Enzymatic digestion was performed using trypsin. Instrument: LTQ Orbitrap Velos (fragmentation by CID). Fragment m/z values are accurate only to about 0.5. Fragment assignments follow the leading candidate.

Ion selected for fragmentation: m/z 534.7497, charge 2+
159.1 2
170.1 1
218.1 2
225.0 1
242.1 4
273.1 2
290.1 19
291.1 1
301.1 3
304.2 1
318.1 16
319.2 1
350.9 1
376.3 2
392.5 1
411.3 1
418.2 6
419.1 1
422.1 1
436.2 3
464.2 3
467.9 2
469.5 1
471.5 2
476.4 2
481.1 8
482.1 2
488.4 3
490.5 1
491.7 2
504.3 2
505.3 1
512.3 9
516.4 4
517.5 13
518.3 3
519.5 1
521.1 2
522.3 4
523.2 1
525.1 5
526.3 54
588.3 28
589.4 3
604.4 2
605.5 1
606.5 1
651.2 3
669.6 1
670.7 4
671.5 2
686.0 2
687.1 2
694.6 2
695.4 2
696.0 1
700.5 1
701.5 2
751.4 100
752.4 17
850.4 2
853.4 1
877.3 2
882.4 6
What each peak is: 290.1: a_2, 301.1: b_2-17, 318.1: b_2, 376.3: y_6^2, 418.2: y_3, 419.1: y_3 13C, 464.2: b_3-17, 481.1: b_3, 482.1: b_3 13C, 588.3: y_5, 589.4: y_5 13C, 651.2: b_5, 751.4: y_6, 752.4: y_6 13C, 877.3: b_7-17, 882.4: y_7
Best match: WMYGLNER
Reliability: 95%
Alternatives: none in contention
Mods: none | Theoretical neutral mass: 1067.4859 Da | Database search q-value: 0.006 | Measured neutral mass: 1067.485 Da | Stretches of unproven order: G4-L5, N6-R8